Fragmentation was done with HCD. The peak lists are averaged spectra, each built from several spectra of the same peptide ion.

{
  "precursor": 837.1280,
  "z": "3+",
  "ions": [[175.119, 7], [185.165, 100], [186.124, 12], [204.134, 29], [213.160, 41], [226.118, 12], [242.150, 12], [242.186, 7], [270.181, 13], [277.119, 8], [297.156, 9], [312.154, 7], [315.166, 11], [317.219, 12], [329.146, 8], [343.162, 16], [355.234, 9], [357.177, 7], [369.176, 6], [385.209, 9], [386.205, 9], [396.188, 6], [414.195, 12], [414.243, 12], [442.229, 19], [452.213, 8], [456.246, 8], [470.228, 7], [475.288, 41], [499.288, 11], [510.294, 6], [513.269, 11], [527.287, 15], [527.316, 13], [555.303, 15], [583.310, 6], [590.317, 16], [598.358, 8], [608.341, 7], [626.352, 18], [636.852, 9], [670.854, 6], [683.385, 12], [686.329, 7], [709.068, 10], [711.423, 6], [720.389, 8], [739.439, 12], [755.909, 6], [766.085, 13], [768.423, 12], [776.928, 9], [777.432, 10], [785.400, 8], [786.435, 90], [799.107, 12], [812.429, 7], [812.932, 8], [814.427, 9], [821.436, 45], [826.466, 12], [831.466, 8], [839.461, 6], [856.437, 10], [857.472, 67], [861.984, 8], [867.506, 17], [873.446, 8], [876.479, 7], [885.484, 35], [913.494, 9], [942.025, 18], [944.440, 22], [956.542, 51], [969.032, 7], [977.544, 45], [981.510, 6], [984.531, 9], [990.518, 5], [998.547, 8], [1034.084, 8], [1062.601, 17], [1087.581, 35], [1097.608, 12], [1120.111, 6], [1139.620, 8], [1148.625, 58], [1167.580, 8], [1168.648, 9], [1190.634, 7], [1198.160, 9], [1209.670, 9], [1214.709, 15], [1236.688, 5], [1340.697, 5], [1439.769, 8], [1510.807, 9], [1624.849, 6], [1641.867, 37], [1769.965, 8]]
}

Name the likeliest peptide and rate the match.
IVGDGIAIKPTGNK[+58.0055]MVAPVDGTIGK (confidence 99%)

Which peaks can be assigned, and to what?
185.165 is a2, 186.124 is y2-H2O, 204.134 is y2, 213.160 is b2, 242.150 is int(GIA), 242.186 is a3, 270.181 is b3, 312.154 is int(PVD), 317.219 is y3, 329.146 is int(VGDG), 343.162 is int(GDGI), 355.234 is int(GIAI), 357.177 is int(DGIA), 369.176 is int(PVDG), 385.209 is b4, 442.229 is b5, 470.228 is int(PVDGT), 475.288 is y5, 583.310 is int(PVDGTI), 590.317 is y6, 598.358 is a7, 608.341 is b7-H2O, 626.352 is b7, 739.439 is b8, 768.423 is y8-H2O, 786.435 is y8, 839.461 is y9-H2O, 857.472 is y9, 956.542 is y10, 969.032 is y19-H2O^2+, 1087.581 is y11, 1236.688 is b13, 1624.849 is y16-H2O

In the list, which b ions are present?
b2, b3, b4, b5, b7, b8 and b13.

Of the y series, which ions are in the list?
y2, y3, y5, y6, y8, y9, y10 and y11.

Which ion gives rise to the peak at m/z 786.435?
Ion: y8. m/z: 786.435. Corresponds to the last 8 residues (PVDGTIGK), charge 1+.

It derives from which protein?
PTS system glucose-specific EIIA component (crr, P69783), residues 46 to 70.